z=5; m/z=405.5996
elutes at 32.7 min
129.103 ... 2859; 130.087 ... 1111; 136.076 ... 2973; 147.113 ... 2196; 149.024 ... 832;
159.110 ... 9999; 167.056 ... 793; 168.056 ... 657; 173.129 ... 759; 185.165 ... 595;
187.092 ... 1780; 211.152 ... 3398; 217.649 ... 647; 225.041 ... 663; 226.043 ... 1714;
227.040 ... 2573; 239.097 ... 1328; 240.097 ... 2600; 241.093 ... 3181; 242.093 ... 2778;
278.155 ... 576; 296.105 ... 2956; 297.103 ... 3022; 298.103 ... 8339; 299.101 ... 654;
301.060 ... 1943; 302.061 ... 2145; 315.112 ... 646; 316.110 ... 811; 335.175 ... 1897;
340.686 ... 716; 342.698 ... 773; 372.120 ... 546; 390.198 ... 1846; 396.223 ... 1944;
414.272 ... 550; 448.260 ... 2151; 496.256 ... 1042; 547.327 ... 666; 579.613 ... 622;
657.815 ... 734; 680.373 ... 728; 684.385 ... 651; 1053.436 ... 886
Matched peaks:
129.103  y1-H2O
130.087  y1-NH3
136.076  Y immonium
147.113  y1
159.110  a2
278.155  y2
335.175  y3
342.698  y6^2
448.260  y4
496.256  y9^2
547.327  y5
579.613  y16^3
657.815  y12^2
684.385  y6
Possible peptides:
  SVTGEVHHADSGYHVIGMK, 99%
Modified residues: none
Formula: C87H134N26O28S
Calculated monoisotopic mass: 2022.9582 Da
Bond coverage: 9 of 18
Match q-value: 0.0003
From protein: Enoyl-[acyl-carrier-protein] reductase [NADH] (fabI-1, Q57EU5)
Precursor neutral mass: 2022.962 Da
Stretches of unproven order: S1-T3, G4-H7, H8-D10, S11-Y13

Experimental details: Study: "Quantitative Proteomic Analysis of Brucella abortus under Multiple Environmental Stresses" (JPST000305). The sample material stems from Brucella abortus. The sample: strain: 104-M; material: cells. The digestion used trypsin. The measurements were made on Q Exactive.